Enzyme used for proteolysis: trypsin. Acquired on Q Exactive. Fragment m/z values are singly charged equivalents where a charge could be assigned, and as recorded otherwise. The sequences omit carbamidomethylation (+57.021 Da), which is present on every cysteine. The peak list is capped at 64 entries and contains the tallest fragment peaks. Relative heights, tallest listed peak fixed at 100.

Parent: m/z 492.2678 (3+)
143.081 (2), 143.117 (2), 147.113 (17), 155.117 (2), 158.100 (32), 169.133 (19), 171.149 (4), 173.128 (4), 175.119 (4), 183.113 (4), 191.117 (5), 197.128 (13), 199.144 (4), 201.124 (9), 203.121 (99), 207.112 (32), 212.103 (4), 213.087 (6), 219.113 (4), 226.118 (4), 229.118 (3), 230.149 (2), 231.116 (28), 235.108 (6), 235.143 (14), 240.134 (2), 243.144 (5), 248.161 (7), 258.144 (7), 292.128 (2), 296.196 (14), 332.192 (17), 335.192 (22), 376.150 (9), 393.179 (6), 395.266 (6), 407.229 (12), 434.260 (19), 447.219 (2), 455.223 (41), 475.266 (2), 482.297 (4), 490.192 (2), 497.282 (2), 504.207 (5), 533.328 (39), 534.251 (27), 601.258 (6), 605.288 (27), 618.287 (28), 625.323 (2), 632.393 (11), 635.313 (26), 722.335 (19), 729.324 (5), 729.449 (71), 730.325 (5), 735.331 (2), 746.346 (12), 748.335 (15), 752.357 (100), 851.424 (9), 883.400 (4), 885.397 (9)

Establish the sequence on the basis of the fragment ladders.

Precursor neutral mass is 1473.782 Da (m/z 492.2678, charge state 3+).

Here is the y series, read from the C-terminus and starting from water plus a proton (19.018):
y1 147.113: +128.095 = K
y2 248.161: +101.048 = T
y3 335.192: +87.031 = S
y4 434.260: +99.068 = V
y5 533.328: +99.068 = V
y6 632.393: +99.065 = V
y7 729.449: +97.056 = P
From the last y ion up to MH+: 745.34 = a stretch that the mass alone does not identify

b ions read from the N-terminal end; the starting point is a proton (1.007):
b2 243.144: +242.137 = a gap consistent with E + L/I, or K + N
b4 455.223: +212.079 = a gap consistent with D + P
b5 618.287: +163.064 = Y
b6 746.346: +128.059 = Q

These singly charged ions give only part of the sequence: [242.137][212.079]YQPVVVSTK.

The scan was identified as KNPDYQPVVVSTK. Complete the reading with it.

- KN: calculated 242.138, observed 242.137
- PD: calculated 212.080, observed 212.079
The whole peptide comes to 1473.783 Da, against 1473.782 measured.

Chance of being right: 99%
Peak annotations:
729.449,y7
455.223,b4
533.328,y5
618.287,b5
335.192,y3
434.260,y4
147.113,y1
296.196,int PVV
746.346,b6
632.393,y6
376.150,int PDY
248.161,y2
601.258,b5-NH3
395.266,int PVVV
243.144,b2
504.207,int PDYQ
729.324,b6-NH3
482.297,int PVVVS
219.113,b4-H2O++
226.118,b2-NH3
230.149,y2-H2O
490.192,int NPDY